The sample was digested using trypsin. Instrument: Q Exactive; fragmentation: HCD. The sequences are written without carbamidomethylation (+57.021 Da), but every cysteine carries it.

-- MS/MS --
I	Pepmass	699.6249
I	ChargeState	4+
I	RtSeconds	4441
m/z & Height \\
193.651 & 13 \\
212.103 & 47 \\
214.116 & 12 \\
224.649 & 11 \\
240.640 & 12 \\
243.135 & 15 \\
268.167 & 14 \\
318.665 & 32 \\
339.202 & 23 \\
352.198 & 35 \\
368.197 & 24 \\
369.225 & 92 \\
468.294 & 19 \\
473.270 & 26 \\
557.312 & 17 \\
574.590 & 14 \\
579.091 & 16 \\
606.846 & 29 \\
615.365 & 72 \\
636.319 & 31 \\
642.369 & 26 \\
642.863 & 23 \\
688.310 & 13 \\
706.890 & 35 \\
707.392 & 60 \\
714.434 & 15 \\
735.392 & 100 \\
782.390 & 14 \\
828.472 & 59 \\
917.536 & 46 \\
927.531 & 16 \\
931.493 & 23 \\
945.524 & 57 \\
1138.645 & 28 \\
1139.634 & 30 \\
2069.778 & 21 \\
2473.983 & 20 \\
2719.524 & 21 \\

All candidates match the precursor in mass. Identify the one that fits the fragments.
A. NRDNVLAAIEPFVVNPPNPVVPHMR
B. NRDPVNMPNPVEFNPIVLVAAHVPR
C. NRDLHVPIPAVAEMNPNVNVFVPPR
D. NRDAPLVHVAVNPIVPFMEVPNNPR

Candidate C.

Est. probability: 99%
Peak identities: 735.39 = b6, 369.23 = y3, 615.37 = y5, 707.39 = a6, 828.47 = y7, 945.52 = b8, 212.10 = internal NP, 917.54 = a8, 352.20 = y3-NH3, 706.89 = b13(2+), 318.67 = b5(2+), 636.32 = b5, 606.85 = b11(2+), 1138.65 = y10, 473.27 = b8(2+), 642.37 = b12(2+), 368.20 = b6(2+), 339.20 = internal PAVA, 468.29 = y4, 557.31 = b10(2+), 927.53 = y8, 714.43 = y6, 268.17 = internal PAV